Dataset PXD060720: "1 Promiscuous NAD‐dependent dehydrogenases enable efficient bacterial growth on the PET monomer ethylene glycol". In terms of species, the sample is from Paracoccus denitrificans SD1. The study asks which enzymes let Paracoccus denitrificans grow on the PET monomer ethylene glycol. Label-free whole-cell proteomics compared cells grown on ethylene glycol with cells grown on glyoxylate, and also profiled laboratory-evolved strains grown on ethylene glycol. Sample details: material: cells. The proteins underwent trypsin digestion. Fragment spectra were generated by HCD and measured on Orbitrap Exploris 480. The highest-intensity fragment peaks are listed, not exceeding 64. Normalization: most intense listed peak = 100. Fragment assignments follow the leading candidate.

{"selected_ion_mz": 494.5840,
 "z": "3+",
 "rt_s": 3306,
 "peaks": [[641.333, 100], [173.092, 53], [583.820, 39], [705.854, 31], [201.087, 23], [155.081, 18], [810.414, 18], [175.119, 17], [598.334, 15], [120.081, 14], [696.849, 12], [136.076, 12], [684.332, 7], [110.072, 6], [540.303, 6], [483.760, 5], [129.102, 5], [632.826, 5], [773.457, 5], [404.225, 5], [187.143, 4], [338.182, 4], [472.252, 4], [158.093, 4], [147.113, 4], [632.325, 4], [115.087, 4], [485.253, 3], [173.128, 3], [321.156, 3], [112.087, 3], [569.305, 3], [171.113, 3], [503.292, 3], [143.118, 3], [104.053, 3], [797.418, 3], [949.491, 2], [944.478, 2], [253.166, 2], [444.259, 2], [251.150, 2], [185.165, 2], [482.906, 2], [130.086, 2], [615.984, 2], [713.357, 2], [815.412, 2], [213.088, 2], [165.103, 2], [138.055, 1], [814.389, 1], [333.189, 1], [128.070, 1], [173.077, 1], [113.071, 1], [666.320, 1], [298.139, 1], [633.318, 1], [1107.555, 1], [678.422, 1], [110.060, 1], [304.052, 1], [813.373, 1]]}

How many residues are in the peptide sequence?
A total of 12 residues.

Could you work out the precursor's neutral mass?
Taking the proton mass 1.00728 off the m/z and then multiplying by 3 gives 1480.730 Da.

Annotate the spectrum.
immonium R-NH3 at 112.087, immonium F at 120.081, immonium Y at 136.076, y1-NH3 at 158.093, a2 at 173.092, y1 at 175.119, b2 at 201.087, PD internal at 213.088, y2-NH3 at 321.156, y2 at 338.182, DSLR internal at 472.252, y7++ at 483.760, y3 at 485.253, y8++ at 540.303, y9++ at 583.820, y4 at 598.334, y10-H2O++ at 632.325, y10-NH3++ at 632.826, y10++ at 641.333, y11-H2O++ at 696.849, y11++ at 705.854, y5 at 713.357, y6 at 810.414, y7-NH3 at 949.491

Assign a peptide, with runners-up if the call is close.
AEDSLRPDLFYR
Assignment confidence: high